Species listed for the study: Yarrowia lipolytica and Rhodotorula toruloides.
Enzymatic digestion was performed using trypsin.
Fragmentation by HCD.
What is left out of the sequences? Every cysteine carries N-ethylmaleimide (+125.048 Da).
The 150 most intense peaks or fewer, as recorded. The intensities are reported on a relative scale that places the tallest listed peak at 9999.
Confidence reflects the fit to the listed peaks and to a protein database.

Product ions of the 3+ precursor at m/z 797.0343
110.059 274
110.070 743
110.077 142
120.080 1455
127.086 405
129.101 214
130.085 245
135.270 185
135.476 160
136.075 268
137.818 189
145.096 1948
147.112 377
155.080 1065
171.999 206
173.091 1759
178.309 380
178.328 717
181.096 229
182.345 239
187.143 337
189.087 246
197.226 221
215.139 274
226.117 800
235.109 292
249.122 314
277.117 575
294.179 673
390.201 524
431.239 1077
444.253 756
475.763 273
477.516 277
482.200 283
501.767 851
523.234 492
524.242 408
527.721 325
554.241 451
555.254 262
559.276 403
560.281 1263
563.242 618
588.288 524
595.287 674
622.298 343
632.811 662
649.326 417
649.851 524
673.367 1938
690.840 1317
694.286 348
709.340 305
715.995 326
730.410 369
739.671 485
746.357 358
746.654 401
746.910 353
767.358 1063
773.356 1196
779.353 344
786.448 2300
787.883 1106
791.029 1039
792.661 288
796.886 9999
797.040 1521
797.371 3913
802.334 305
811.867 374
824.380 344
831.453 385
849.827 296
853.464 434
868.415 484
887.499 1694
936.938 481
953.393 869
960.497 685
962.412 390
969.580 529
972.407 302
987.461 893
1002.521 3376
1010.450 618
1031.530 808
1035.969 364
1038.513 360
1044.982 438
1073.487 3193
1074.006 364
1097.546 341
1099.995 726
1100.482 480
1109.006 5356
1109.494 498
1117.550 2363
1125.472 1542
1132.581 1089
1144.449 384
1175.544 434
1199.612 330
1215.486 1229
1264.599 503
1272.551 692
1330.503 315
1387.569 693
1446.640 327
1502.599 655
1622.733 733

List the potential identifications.
ATAGDTHLGGEDFDN(+0.98)TLLEHFK
Confidence: confident, 99%

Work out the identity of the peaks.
[(1109.006, "y20^2+"), (1002.521, "y8"), (1073.487, "y19^2+"), (1117.550, "y9"), (786.448, "y6"), (145.096, "a2"), (673.367, "y5"), (173.091, "b2"), (887.499, "y7"), (1125.472, "b12"), (120.080, "F immonium"), (560.281, "y4"), (773.356, "y21^3+"), (431.239, "y3"), (155.080, "b2-18"), (767.358, "b8"), (791.029, "prec-18^3+"), (987.461, "y17^2+"), (501.767, "y8^2+"), (226.117, "b3-18"), (444.253, "y7^2+"), (110.070, "H immonium"), (1622.733, "y14"), (1099.995, "y20-18^2+"), (1387.569, "b14"), (1272.551, "b13"), (294.179, "y2"), (632.811, "y10^2+"), (1502.599, "b15"), (1010.450, "b11"), (563.242, "b12^2+"), (1264.599, "y10"), (739.671, "y20^3+"), (868.415, "y15^2+"), (936.938, "y16^2+"), (1100.482, "y20-17^2+"), (554.241, "b12-18^2+"), (1044.982, "y18^2+"), (559.276, "y9^2+"), (147.112, "y1"), (811.867, "y14^2+"), (1035.969, "y18-18^2+"), (694.286, "b14^2+"), (824.380, "b9"), (187.143, "int. TL-28"), (715.995, "y19^3+"), (802.334, "b16^2+"), (215.139, "int. TL"), (130.085, "y1-17"), (129.101, "y1-18")]